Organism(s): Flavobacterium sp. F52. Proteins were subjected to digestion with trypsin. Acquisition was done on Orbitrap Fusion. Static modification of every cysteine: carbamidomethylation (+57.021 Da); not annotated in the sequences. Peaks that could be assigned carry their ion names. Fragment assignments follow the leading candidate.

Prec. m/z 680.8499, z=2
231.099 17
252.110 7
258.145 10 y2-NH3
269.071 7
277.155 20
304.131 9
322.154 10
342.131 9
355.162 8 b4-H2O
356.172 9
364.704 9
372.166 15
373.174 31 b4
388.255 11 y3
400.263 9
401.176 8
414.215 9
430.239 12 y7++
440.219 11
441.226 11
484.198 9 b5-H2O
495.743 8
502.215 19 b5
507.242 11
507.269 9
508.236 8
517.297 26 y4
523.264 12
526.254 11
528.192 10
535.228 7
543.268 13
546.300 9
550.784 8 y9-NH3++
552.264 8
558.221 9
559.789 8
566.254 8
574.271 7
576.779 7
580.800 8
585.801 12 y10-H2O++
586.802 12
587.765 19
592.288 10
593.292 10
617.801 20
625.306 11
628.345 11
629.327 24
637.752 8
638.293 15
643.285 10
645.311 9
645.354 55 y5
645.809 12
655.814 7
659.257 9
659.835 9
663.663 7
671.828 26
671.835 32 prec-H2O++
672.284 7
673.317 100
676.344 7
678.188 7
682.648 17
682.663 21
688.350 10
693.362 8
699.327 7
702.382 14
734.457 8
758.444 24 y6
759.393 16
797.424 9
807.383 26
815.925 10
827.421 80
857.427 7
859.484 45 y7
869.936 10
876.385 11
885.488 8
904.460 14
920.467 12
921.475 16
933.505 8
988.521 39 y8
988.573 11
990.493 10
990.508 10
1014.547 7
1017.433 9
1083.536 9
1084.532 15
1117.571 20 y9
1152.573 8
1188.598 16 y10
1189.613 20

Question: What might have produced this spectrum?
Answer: TAAEETLQEIQK, 0.99
Probable second peptide in the scan: YLYIQSPSSSSK, charge 2, m/z 680.34; its peaks: b2 277.155, b3 440.219, y6 592.288, y8 807.383, y9 920.467, y10 1083.536